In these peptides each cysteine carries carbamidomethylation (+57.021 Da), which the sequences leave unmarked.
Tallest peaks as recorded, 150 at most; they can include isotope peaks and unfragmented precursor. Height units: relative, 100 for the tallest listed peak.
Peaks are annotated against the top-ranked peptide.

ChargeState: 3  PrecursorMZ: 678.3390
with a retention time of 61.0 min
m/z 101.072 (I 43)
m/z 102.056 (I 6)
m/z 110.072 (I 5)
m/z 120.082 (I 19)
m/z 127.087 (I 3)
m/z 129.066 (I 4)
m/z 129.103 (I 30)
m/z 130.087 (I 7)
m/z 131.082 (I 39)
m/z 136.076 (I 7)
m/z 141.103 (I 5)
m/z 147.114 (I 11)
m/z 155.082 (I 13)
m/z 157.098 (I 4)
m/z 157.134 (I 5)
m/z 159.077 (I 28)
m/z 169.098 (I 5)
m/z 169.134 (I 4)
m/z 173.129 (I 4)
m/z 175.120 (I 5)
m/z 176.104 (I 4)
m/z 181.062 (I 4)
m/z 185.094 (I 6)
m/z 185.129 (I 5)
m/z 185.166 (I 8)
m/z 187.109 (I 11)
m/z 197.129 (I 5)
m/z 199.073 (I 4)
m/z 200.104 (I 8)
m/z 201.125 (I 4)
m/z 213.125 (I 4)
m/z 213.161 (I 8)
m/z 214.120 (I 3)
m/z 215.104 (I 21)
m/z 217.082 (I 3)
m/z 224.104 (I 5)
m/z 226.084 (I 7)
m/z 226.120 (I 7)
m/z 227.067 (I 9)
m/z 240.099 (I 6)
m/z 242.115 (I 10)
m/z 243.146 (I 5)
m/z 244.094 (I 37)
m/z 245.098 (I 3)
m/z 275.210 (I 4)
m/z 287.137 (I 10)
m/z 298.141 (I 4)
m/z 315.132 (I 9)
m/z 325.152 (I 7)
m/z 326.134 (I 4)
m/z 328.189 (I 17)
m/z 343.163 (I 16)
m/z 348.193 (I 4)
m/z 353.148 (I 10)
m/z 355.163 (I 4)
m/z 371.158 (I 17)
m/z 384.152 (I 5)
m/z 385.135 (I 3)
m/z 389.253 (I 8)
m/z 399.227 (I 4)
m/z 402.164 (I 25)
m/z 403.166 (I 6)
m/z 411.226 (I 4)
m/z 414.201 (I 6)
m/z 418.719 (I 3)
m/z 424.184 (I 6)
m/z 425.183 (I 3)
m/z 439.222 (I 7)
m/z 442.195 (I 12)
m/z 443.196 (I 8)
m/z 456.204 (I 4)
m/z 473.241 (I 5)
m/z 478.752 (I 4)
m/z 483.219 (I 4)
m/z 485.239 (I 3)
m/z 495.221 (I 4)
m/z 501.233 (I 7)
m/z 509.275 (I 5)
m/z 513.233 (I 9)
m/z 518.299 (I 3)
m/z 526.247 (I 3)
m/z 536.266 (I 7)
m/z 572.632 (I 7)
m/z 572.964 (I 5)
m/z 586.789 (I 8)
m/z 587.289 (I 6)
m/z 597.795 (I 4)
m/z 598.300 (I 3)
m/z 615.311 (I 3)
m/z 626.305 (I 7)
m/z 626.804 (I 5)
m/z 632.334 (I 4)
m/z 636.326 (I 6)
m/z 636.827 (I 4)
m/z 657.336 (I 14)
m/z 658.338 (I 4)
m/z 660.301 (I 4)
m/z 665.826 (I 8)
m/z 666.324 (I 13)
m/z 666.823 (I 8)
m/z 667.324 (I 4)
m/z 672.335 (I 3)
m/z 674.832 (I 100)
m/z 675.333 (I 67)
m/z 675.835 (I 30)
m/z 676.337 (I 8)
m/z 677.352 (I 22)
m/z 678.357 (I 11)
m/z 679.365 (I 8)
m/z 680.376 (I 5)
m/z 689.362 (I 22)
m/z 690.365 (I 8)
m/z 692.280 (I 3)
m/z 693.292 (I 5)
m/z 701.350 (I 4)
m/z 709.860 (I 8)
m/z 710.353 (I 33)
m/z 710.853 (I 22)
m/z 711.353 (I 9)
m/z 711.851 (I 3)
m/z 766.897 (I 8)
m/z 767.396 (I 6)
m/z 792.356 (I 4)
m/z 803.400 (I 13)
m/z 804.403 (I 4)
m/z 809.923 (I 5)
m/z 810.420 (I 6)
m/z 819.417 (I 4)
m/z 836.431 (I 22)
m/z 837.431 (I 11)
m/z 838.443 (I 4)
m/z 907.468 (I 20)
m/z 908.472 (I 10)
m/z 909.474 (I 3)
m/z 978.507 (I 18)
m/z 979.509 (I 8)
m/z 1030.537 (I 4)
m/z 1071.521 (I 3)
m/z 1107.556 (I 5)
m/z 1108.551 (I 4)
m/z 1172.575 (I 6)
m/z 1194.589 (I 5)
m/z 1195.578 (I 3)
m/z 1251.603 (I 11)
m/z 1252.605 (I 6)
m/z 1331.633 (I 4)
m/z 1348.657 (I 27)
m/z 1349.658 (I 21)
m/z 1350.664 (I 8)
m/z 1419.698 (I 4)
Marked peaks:
  674.832 y13++
  675.333 y13++ isotope
  101.072 imm(Q)
  131.082 a2
  244.094 internal QD
  710.353 y14++
  129.103 y1-H2O
  675.835 y13++ 2nd isotope
  159.077 b2
  1348.657 y13
  402.164 b4
  710.853 y14++ isotope
  689.362 y6
  836.431 y7
  215.104 internal DV
  1349.658 y13 isotope
  907.468 y8
  120.082 imm(F)
  978.507 y9
  328.189 internal DVL
  371.158 internal PGSE
  343.163 internal QDV
  155.082 internal PG
  666.324 y13-NH3++
  442.195 internal PGSEA
  147.114 y1
  837.431 y7 isotope
  1251.603 y12
  187.109 internal DV-CO
  242.115 internal PGS
  908.472 y8 isotope
  287.137 b3
  513.233 internal PGSEAA
  711.353 y14++ 2nd isotope
  315.132 internal AQD
  213.161 internal VL
  200.104 internal AQ
  676.337 y13++ 3rd isotope
  979.509 y9 isotope
  1350.664 y13 2nd isotope
  389.253 y3
  690.365 y6 isotope
  443.196 internal PGSEA isotope
  185.166 internal VL-CO
  666.823 y13-NH3++ isotope
  766.897 y15++
  665.826 y13-H2O++
  130.087 y1-NH3
  501.233 b5
  626.305 y12++
  226.120 internal APG
  1252.605 y12 isotope
  414.201 internal AQDV
  403.166 b4 isotope
  767.396 y15++ isotope
  102.056 imm(E)
  473.241 a5
  1194.589 y11
  185.129 internal LA
  384.152 b4-H2O
  157.134 internal LA-CO
  141.103 internal AP-CO
  169.098 internal AP
  1107.556 y10
  243.146 internal NK
  626.804 y12++ isotope
  224.104 internal PGS-H2O
  632.334 y5
  667.324 y13-NH3++ 2nd isotope
  275.210 y2
  399.227 internal DVLA
  483.219 b5-H2O
  597.795 y11++
  701.350 y14-H2O++
  1331.633 y13-NH3
  199.073 internal SE-H2O
  1108.551 y10 isotope
  1419.698 y14
  598.300 y11++ isotope
  909.474 y8 2nd isotope
  217.082 internal SE
  245.098 internal QD isotope
  127.087 internal PG-CO
  711.851 y14++ 3rd isotope
  385.135 b4-NH3
  418.719 y7++
  672.335 precursor-H2O+++
  615.311 y5-NH3
  518.299 y4
Leading candidate: SAQDVLAPGSEAAFGNENKK [99%]
Mods: none; Intensity explained: 76%; Backbone bonds with an ion: 18 of 19; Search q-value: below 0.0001; Protein: Tom22p (TOM22, Q59LZ9); Residues: 131-150; Species: Candida albicans; Measured neutral mass: 2031.995 Da; Order not shown by the fragments: S1-A2

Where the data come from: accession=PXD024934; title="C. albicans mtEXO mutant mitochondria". Organism(s): Candida albicans. Experimental condition: material: isolated mitochondria; extract: FASP trypsin digest. Digested with trypsin. MS instrument: LTQ Orbitrap Elite | fragmentation: HCD.